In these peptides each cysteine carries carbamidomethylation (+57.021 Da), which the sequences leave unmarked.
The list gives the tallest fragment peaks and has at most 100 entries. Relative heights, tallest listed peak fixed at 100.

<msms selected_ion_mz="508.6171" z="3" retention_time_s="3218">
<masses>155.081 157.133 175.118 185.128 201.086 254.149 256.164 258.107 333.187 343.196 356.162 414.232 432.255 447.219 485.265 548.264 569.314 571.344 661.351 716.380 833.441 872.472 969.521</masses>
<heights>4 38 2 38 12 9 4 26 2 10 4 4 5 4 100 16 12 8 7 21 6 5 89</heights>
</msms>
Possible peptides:
1. IAAEGLPGVFHVSAR, 0.99
Mods: none
Theoretical neutral mass: 1522.8256 Da
Precursor error: +2.5 ppm
Share of listed intensity explained: 88%
Bond coverage: 9 of 14
Precursor neutral mass: 1522.829 Da
Fragment assignments: y9^2 (485.265), y9 (969.521), a2 (157.133), b2 (185.128), internal AEG (258.107), y6 (716.380), y5 (569.314), internal AE (201.086), internal PGV (254.149), y13-H2O^2 (661.351), y4 (432.255), y8 (872.472), internal PG (155.081), b3 (256.164), y3 (333.187), y1 (175.118)

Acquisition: Enzymatic digestion was performed using trypsin. Instrument used: Q Exactive.